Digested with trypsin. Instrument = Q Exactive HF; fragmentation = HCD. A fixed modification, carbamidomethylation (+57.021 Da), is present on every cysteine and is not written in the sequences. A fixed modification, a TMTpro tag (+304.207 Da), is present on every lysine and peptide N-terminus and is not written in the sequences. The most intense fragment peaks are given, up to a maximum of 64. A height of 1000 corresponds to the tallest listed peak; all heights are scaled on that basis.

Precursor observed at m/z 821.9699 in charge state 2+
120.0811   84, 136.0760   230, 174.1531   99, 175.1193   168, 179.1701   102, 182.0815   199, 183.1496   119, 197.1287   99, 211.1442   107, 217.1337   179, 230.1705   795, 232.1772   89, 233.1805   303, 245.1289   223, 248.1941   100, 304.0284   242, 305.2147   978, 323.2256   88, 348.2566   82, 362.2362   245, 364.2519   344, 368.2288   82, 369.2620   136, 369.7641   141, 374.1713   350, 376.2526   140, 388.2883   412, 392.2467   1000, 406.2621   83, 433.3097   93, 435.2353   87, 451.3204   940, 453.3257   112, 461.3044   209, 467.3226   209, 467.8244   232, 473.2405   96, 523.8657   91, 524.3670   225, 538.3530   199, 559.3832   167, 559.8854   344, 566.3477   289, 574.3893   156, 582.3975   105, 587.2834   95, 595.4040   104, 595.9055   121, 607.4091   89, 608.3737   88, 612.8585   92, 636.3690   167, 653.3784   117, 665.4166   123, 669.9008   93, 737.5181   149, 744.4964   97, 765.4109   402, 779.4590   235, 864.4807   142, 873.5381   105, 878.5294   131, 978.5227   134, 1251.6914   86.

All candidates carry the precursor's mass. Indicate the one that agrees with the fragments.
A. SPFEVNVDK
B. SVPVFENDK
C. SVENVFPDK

A, i.e. SPFEVNVDK.

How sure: 99%
Peak labels: {"120.08": "F immonium", "305.21": "whole tag", "364.25": "a1", "374.17": "int PFE", "392.25": "b1", "433.31": "y1-H2O", "451.32": "y1", "461.30": "a2", "473.24": "int PFEV", "566.35": "y2", "587.28": "int PFEVN", "608.37": "a3", "636.37": "b3", "665.42": "y3", "765.41": "b4", "779.46": "y4", "864.48": "b5", "878.53": "y5", "978.52": "b6", "1251.69": "y8"}